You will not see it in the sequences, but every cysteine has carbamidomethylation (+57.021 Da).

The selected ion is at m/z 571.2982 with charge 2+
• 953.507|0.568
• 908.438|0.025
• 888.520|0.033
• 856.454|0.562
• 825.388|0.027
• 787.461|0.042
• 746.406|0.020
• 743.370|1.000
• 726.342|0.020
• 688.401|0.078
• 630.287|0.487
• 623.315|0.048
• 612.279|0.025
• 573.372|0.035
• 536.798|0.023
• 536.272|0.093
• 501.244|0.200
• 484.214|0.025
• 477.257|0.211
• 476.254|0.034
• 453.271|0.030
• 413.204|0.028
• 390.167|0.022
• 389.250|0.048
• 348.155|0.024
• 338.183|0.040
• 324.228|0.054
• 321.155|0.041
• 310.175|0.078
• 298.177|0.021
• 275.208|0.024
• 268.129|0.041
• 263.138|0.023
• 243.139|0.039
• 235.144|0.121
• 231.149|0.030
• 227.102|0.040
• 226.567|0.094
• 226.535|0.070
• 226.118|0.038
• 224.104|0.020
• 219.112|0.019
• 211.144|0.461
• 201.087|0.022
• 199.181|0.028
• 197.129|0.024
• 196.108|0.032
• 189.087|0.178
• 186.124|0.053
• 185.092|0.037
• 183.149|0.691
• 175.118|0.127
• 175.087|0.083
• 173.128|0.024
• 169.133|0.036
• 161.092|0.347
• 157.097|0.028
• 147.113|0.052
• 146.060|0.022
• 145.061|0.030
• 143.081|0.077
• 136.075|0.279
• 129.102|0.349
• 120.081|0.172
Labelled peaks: 136.075 imm(Y); 157.097 SP-CO internal; 161.092 a2; 175.118 y1; 183.149 PL-CO internal; 185.092 SP internal; 189.087 b2; 211.144 PL internal; 268.129 b3-H2O; 298.177 SPL internal; 321.155 y2-NH3; 324.228 PLI internal; 338.183 y2; 453.271 PLIE internal; 477.257 y7++; 484.214 y3-NH3; 501.244 y3; 612.279 y4-H2O; 630.287 y4; 726.342 y5-NH3; 743.370 y5; 856.454 y6; 953.507 y7
ID: TSPLIEYYR
Probability: 99%
Formula: C53H80N12O16
Calculated monoisotopic mass: 1140.5815 Da
Mass error: +0.3 ppm
Matched intensity: 72%
Source protein: Adenylate kinase (adk, H9UD76)
Protein's organism: Fervidobacterium pennivorans
Stretches of unproven order: T1-S2

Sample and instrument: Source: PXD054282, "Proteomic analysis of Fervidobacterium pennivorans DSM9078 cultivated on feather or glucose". The sample analysed here came from Fervidobacterium pennivorans DSM 9078. Sample details: strain: DSM 9078; genome: CP003260. The sample was digested using trypsin. Data acquired on Orbitrap Exploris 480.